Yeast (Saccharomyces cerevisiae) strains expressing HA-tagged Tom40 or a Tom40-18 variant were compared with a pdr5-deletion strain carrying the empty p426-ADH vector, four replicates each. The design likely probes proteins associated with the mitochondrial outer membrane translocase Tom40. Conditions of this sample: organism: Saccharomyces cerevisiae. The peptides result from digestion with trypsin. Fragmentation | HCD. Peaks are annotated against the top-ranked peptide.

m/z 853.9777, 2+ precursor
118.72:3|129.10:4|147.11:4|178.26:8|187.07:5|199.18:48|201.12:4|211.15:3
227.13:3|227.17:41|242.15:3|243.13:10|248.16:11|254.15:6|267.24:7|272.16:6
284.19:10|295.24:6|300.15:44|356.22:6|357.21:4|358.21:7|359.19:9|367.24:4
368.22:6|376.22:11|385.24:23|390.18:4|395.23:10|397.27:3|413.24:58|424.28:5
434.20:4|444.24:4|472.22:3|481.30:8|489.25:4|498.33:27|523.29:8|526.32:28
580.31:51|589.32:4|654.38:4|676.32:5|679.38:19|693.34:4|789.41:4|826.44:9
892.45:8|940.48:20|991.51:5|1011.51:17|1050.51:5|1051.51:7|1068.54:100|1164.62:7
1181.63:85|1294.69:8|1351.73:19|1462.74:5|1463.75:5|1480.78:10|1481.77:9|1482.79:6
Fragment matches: 147.11 [y(1)] | 248.16 [y(2)] | 376.22 [y(3)] | 523.29 [y(4)] | 580.31 [y(5)] | 679.38 [y(6)] | 826.44 [y(7)] | 940.48 [y(8)] | 1011.51 [y(9)] | 1068.54 [y(10)] | 1181.63 [y(11)] | 1351.73 [y(13)] | 1480.78 [y(14)] | 227.17 [b(2)] | 356.22 [b(3)] | 413.24 [b(4)] | 526.32 [b(5)] | 129.10 [y(1)-H2O] | 358.21 [y(3)-H2O] | 359.19 [y(3)-NH3] | 1051.51 [y(10)-NH3] | 1164.62 [y(11)-NH3] | 1463.75 [y(14)-NH3] | 395.23 [b(4)-H2O] | 199.18 [a(2)] | 385.24 [a(4)] | 498.33 [a(5)] | 187.07 [EG internal] | 242.15 [IGA internal] | 243.13 [LE internal] | 284.19 [GII internal] | 300.15 [LEG internal] | 390.18 [GANF internal]
Candidates:
- ILEGIIGANFVGFQTK - 99%
Modified residues: none; Calculated mass: 1705.9403 Da; Intensity explained: 82%; Precursor neutral mass: 1705.941 Da